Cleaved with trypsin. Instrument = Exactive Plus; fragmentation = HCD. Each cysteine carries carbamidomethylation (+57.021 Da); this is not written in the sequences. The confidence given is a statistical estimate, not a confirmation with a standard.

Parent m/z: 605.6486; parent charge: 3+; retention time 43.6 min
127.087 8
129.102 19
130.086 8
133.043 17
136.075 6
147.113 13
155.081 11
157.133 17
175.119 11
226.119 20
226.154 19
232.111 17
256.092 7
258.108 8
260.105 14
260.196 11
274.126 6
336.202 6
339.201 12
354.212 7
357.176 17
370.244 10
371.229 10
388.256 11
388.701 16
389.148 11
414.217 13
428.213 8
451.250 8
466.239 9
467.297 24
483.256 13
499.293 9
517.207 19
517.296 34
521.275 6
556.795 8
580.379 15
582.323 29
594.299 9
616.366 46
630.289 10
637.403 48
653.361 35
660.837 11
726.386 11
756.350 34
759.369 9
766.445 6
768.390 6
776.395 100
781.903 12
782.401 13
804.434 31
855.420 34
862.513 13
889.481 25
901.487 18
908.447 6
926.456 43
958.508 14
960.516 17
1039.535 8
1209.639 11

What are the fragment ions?
- y1-H2O, 129.102
- y1-NH3, 130.086
- Imm-C(cam), 133.043
- y1, 147.113
- internal-PK, 226.154
- internal-CV-CO, 232.111
- b3-H2O, 256.092
- internal-EQ, 258.108
- internal-CV, 260.105
- y2, 260.196
- internal-VEQ, 357.176
- y3-H2O, 370.244
- y3-NH3, 371.229
- y3, 388.256
- y6++, 388.701
- internal-CVE, 389.148
- b9++, 428.213
- internal-PKAEG, 483.256
- internal-CVEQ, 517.207
- y4, 517.296
- internal-PKAEGV, 582.323
- y5, 616.366
- b8, 756.350
- y6-NH3, 759.369
- y6, 776.395
- b9, 855.420
- y7, 889.481
- b10-H2O, 908.447
- b10, 926.456
- y8, 960.516
- b11, 1039.535

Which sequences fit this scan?
ASDPKAEGVAICVEQIK
ID confidence: very strong
Lower-ranked matches: -

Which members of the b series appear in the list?
b8, b9, b10 and b11.

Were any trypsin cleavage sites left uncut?
1, after K5.